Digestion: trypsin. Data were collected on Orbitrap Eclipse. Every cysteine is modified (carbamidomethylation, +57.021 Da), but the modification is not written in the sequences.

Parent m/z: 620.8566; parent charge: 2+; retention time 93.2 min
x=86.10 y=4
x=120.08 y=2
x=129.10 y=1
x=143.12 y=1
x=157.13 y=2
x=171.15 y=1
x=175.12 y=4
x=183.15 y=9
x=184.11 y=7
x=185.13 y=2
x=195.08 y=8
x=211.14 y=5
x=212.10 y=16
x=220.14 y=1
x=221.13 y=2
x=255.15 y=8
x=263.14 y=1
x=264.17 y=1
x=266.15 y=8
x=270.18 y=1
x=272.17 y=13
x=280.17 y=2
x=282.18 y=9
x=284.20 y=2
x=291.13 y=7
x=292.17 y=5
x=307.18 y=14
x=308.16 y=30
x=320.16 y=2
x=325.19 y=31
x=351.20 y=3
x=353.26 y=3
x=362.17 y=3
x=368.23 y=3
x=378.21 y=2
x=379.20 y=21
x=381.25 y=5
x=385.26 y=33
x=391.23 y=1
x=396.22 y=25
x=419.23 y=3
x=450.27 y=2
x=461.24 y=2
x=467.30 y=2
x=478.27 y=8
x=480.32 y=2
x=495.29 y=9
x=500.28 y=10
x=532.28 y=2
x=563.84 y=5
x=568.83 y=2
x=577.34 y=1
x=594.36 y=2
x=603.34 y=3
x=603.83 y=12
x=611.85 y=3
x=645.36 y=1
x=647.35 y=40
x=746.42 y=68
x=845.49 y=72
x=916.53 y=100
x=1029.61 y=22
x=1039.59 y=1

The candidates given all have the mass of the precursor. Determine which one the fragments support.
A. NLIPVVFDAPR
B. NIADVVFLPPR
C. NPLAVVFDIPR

Chosen: C (NPLAVVFDIPR). Match counts for b and y ions: 3 for A, 3 for B and 15 for C.

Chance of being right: 0.99
Assigned peaks: y8 (916.53), y7 (845.49), y6 (746.42), y5 (647.35), y3 (385.26), b3 (325.19), b3-NH3 (308.16), b4 (396.22), y9 (1029.61), b4-NH3 (379.20), b2 (212.10), b3-H2O (307.18), y2 (272.17), y4 (500.28), b5 (495.29), int PL-CO (183.15), int PLA (282.18), b5-NH3 (478.27), b2-NH3 (195.08), y2-NH3 (255.15), a2 (184.11), int PL (211.14), y10^2 (563.84), int PLAV (381.25), y1 (175.12), immonium L/I (86.10), int VFD (362.17), y3-NH3 (368.23), precursor-H2O^2 (611.85), int VVFD (461.24), int LA (185.13), b6 (594.36), immonium F (120.08), a5 (467.30), int LA-CO (157.13), b4-H2O (378.21), int LAV (284.20), int PLAVV (480.32), b6-NH3 (577.34), int AVV (270.18)